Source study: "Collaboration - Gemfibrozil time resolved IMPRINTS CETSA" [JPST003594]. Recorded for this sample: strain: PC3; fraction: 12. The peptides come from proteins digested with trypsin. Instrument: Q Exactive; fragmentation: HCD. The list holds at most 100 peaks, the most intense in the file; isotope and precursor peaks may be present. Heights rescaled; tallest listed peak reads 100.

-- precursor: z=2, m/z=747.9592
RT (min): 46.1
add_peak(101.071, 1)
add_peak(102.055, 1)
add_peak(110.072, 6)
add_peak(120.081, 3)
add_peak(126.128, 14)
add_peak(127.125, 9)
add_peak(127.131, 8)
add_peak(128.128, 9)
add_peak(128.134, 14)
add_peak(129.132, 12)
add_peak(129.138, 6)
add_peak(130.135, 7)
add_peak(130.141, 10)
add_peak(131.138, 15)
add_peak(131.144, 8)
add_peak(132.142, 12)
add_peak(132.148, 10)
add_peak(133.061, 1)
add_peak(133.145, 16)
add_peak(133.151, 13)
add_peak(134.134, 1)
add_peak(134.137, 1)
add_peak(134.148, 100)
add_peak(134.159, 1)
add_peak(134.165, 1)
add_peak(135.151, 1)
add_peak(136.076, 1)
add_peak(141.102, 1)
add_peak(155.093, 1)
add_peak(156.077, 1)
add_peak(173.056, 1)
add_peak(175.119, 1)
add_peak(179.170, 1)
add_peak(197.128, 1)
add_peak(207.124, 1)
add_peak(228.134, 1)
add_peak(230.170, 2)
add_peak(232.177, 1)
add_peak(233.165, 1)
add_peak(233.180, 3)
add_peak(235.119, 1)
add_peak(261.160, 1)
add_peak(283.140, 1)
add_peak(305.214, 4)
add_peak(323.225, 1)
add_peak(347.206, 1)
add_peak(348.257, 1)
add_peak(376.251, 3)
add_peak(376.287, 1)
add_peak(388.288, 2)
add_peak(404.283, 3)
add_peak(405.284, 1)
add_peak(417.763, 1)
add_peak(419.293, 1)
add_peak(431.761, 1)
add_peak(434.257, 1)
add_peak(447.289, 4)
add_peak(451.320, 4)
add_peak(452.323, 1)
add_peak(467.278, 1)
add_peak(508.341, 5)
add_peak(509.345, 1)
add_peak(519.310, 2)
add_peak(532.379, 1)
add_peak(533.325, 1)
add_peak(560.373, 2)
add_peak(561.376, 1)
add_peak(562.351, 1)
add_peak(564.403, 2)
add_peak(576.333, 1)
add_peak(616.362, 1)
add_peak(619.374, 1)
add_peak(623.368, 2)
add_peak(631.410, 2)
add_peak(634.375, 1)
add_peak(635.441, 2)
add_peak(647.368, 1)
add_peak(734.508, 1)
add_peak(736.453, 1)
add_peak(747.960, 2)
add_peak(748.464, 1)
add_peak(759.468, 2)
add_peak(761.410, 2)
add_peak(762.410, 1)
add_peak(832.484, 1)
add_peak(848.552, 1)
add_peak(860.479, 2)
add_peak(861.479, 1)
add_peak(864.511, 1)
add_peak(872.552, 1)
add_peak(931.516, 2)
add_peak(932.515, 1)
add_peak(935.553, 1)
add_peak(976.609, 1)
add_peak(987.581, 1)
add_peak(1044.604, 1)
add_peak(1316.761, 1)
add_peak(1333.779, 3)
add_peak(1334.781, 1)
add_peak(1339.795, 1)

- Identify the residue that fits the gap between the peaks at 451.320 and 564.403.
  The spacing of 113.083 matches leucine or isoleucine (L/I), whose residue mass is 113.084.

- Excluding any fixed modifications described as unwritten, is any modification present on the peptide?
  Yes, record a TMTpro tag on the N-terminus and a TMTpro tag on K9.

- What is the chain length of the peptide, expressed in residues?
  A total of 9 residues.

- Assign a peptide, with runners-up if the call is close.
  [TMTpro]-VDGANVALK[TMTpro] (99%)

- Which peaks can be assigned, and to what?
  * 126.128 = reporter
* 127.125 = reporter
* 127.131 = reporter
* 128.128 = reporter
* 128.134 = reporter
* 129.132 = reporter
* 129.138 = reporter
* 130.135 = reporter
* 130.141 = reporter
* 131.138 = reporter
* 131.144 = reporter
* 132.142 = reporter
* 132.148 = reporter
* 133.145 = reporter
* 133.151 = reporter
* 134.148 = reporter
* 134.159 = reporter
* 135.151 = reporter
* 305.214 = intact tag
* 376.287 = a1
* 404.283 = b1
* 405.284 = b1 isotope
* 451.320 = y1
* 452.323 = y1 isotope
* 519.310 = b2
* 564.403 = y2
* 576.333 = b3
* 619.374 = a4
* 635.441 = y3
* 647.368 = b4
* 734.508 = y4
* 747.960 = prec 2+
* 748.464 = prec 2+ isotope
* 761.410 = b5
* 762.410 = b5 isotope
* 832.484 = a6
* 848.552 = y5
* 860.479 = b6
* 861.479 = b6 isotope
* 931.516 = b7
* 932.515 = b7 isotope
* 976.609 = y7
* 1044.604 = b8

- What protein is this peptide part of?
  Protein transport protein Sec31A (SEC31A, O94979), residues 511 to 519.

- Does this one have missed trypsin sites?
  No missed sites.

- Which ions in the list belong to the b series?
  b1, b2, b3, b4, b5, b6, b7 and b8.